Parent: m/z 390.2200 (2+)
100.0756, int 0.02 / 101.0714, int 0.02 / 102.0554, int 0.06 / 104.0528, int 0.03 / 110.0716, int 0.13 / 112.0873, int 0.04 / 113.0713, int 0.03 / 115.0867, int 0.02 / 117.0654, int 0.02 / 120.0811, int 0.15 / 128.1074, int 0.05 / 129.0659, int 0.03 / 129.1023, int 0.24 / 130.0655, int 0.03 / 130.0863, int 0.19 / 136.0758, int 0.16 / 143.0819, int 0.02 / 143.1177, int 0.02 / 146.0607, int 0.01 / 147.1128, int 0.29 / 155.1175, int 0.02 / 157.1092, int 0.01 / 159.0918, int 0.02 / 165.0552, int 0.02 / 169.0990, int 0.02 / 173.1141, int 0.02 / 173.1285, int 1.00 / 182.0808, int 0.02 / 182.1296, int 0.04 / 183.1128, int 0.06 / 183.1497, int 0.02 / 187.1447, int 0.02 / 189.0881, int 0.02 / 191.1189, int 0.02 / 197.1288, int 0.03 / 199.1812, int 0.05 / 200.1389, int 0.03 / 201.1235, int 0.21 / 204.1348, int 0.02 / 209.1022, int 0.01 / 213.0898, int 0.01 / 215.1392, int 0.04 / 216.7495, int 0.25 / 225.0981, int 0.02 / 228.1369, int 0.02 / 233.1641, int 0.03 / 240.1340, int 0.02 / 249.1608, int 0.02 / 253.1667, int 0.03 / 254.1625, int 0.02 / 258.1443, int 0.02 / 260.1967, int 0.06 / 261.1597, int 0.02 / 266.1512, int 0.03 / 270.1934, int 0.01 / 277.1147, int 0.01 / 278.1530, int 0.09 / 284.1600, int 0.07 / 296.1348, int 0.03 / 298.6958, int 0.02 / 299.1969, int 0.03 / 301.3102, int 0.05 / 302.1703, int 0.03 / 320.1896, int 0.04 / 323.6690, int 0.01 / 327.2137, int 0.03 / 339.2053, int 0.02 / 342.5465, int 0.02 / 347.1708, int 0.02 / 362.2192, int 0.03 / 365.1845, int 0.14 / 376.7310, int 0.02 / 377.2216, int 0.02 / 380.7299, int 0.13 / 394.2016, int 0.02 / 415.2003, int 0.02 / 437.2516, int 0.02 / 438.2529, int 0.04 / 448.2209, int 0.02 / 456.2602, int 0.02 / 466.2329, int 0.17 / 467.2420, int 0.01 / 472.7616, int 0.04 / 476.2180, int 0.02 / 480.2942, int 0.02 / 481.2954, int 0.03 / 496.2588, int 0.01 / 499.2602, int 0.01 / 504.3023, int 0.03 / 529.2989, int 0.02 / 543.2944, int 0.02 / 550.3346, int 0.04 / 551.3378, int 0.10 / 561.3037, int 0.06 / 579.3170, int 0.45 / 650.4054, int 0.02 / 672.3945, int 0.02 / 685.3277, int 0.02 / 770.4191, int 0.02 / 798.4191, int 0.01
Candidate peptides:
1. SILTSMK 95%
Chemical formula: C33H62N8O11S
Calculated monoisotopic mass: 778.4259 Da
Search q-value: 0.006
Protein match: Tryptophan--tRNA ligase, mitochondrial (Wars2, Q9CYK1)
Protein positions: 209-215
Organism: Mus musculus
Measured neutral mass: 778.425 Da
Stretches of unproven order: S1-I2
Peak labels: a2 173.1285, y5 579.3170, y1 147.1128, y1-H2O 129.1023, b2 201.1235, y1-NH3 130.0863, y4 466.2329, y3 365.1845, y2 278.1530, int LTS-H2O 284.1600, y5-H2O 561.3037, b2-H2O 183.1128, int LT 215.1392, M immonium 104.0528, int LTS 302.1703, int LT-H2O 197.1288, int LT-CO 187.1447, int TS 189.0881, y4-H2O 448.2209, y3-H2O 347.1708

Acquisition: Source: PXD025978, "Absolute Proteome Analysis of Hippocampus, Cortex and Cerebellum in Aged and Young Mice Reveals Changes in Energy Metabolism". Sampled organism(s): Mus musculus. Experimental condition: strain: C57BL/10J; extract: SDS lysate, MED FASP LysC and trypsin digest. Enzymatic digestion was performed using trypsin. Note that the data were acquired on Q Exactive HF with HCD fragmentation.